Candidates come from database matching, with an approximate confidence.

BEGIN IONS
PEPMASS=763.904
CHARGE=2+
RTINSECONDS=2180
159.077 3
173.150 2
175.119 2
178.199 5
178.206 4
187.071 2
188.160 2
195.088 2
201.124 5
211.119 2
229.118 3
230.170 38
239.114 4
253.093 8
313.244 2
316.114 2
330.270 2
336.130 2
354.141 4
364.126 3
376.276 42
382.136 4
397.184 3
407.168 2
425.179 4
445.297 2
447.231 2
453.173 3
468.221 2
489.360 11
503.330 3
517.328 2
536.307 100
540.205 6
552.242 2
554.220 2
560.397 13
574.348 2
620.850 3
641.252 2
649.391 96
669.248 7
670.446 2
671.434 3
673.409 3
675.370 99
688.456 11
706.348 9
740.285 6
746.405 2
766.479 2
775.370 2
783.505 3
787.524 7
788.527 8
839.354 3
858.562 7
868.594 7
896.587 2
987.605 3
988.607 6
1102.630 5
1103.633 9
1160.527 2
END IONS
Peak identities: 376.28 (y1+); 489.36 (y2+); 560.40 (y3+); 688.46 (y4+); 787.52 (y5+); 858.56 (y6+); 987.61 (y7+); 1102.63 (y8+); 187.07 (b2+); 425.18 (b4+); 540.21 (b5+); 669.25 (b6+); 740.29 (b7+); 839.35 (b8+); 670.45 (y4-H2O+); 671.43 (y4-NH3+); 407.17 (b4-H2O+); 159.08 (a2+); 397.18 (a4+); 641.25 (a6+); 316.11 (int. DEA); 336.13 (int. THD-H2O); 354.14 (int. THD); 364.13 (int. HDE-H2O); 382.14 (int. HDE); 453.17 (int. HDEA); 230.17 (intact tag)
Likeliest peptide: DATHDEAVQALK[TMT6plex]
Estimated probability: 99%
Elemental formula: C62[13C]4H108N17[15N]O23 | Monoisotopic mass: 1525.7939 Da | Bond coverage: 9 of 11 | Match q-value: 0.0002 | Taxon: Mus musculus

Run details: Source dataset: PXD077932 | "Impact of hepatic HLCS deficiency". Species sampled: Mus musculus. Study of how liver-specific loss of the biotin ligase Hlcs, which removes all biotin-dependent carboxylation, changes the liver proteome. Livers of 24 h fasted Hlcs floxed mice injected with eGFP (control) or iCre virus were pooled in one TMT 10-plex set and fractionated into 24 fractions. Sample details: run type: fraction series; material: liver; genotype: Hlcs floxed; time: 24 h fasted; tmt mix: eGFP-injected control and iCre-injected Hlcs liver knockout; fraction: 5. The digest was prepared with trypsin. Acquired on Orbitrap Fusion Lumos with HCD.